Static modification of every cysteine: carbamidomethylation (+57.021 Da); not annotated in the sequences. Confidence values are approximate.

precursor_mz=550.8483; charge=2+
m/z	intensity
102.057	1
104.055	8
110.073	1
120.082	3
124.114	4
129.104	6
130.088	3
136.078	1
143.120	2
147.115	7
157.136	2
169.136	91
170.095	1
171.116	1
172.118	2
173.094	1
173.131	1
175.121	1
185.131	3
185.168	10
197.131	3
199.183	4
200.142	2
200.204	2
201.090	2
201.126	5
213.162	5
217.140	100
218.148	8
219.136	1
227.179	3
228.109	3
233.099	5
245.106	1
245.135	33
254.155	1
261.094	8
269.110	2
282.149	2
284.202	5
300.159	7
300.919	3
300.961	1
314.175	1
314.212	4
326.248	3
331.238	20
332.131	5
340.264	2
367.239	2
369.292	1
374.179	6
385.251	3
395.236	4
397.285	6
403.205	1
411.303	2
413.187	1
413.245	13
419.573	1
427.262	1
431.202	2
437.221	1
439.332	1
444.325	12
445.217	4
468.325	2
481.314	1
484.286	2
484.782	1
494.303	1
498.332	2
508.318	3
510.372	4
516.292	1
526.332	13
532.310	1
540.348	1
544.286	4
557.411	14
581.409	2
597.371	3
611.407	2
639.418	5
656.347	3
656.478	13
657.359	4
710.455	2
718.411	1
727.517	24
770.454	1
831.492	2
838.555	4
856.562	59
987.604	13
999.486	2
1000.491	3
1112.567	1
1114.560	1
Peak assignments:
147.115 y1
331.238 y3
444.325 y4
557.411 y5
656.478 y6
727.517 y7
856.562 y8
987.604 y9
494.303 y9^2+
245.135 b2
374.179 b3
445.217 b4
544.286 b5
770.454 b7
129.104 y1-18
130.088 y1-17
200.142 y2-18
201.126 y2-17
314.212 y3-17
838.555 y8-18
217.140 a2
516.292 a5
143.120 int(AV-28)
157.136 int(LA-28)
171.116 int(AV)
173.094 int(EA-28)
185.131 int(LA)
185.168 int(VL-28)
199.183 int(LI-28)
201.090 int(EA)
213.162 int(VL)
227.179 int(LI)
233.099 int(ME-28)
261.094 int(ME)
282.149 int(EAV-18)
284.202 int(AVL)
300.159 int(EAV)
326.248 int(VLI)
332.131 int(MEA)
340.264 int(LIL)
397.285 int(AVLI)
411.303 int(LILA)
413.245 int(EAVL)
431.202 int(MEAV)
439.332 int(VLIL)
102.057 immonium E
104.055 immonium M
Peptide: LMEAVLILAK
Posterior probability: 0.99
Alternative assignments: nothing close
Mods: none
Chemical formula: C51H93N11O13S
Intensity explained: 67%
Backbone bonds with an ion: 8 of 9
Protein: Ribosomal-protein-alanine N-acetyltransferase (rimI, A0A1D2JQZ4)
Taxon: Brochothrix thermosphacta
Stretches of unproven order: L8-A9

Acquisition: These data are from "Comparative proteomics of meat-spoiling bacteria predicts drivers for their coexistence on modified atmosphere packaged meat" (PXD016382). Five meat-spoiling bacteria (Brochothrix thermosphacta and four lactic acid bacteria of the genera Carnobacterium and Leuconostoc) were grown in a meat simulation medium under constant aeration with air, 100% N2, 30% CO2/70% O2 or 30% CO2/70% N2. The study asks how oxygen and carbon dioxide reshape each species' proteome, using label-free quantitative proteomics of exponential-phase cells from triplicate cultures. Recorded for this sample: material: bacterial cells; medium: meat simulation medium; time: exponential growth phase. Protein digestion was performed with trypsin. The peptide ions were fragmented by HCD; the mass spectrometer was Q Exactive HF-X.